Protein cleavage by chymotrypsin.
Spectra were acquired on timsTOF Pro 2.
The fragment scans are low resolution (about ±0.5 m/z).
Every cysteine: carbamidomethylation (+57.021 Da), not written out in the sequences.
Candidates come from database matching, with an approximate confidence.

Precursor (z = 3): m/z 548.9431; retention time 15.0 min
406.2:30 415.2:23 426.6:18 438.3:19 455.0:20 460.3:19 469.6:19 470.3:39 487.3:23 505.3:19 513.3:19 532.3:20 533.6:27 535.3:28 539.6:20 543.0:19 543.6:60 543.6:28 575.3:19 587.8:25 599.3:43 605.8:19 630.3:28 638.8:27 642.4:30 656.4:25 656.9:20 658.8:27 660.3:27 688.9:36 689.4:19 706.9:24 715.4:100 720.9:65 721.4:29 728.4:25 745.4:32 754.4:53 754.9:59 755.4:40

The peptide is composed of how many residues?
It has 14 residues.

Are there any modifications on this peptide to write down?
No modifications to list.

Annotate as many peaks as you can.
575.3 -> y4+, 587.8 -> y10++, 688.9 -> y12++ +TT, 754.4 -> y13++ +M, 599.3 -> b6+, 656.4 -> b12++, 720.9 -> b13++ +E

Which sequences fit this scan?
HMTTAGKTNQKLEW (secure)

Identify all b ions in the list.
b6, b12 and b13.

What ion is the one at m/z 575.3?
The identity of the m/z 575.3 peak is y4+: the last 4 residues (KLEW), charge 1+.

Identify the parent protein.
Recoverin (RCVRN, P35243), residues 91 to 104.

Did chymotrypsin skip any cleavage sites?
1, on the C-terminal side of L12.